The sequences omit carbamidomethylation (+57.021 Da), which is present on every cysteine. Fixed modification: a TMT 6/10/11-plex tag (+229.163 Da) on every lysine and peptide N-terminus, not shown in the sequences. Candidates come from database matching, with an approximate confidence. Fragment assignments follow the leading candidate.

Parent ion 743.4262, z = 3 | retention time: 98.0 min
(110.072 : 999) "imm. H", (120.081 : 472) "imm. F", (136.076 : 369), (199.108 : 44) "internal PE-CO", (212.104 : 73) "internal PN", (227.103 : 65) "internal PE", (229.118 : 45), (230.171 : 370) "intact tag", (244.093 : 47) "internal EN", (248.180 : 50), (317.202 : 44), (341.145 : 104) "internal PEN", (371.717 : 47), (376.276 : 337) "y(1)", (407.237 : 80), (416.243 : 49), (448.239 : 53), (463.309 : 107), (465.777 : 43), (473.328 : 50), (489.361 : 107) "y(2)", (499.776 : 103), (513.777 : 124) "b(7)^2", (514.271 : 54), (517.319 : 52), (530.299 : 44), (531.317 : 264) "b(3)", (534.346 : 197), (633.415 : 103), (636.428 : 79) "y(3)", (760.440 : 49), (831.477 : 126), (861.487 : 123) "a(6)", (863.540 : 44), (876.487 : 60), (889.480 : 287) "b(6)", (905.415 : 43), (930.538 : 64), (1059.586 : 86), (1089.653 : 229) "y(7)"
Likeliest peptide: MGLPNFHIPENLFLK (0.99)
Monoisotopic mass: 2227.2593 Da; Bond coverage: 7 of 14; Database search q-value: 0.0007; Protein match: Vitellogenin domain-containing protein (APOB, A0ABI7X5H2); Organism: Felis catus; Neutral mass: 2227.257 Da

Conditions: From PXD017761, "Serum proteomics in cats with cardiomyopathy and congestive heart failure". The specimen is from Felis catus. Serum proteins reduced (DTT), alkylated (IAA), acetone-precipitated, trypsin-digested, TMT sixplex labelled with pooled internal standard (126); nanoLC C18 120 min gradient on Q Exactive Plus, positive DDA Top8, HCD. Sample details: material: serum. Proteins were digested with trypsin.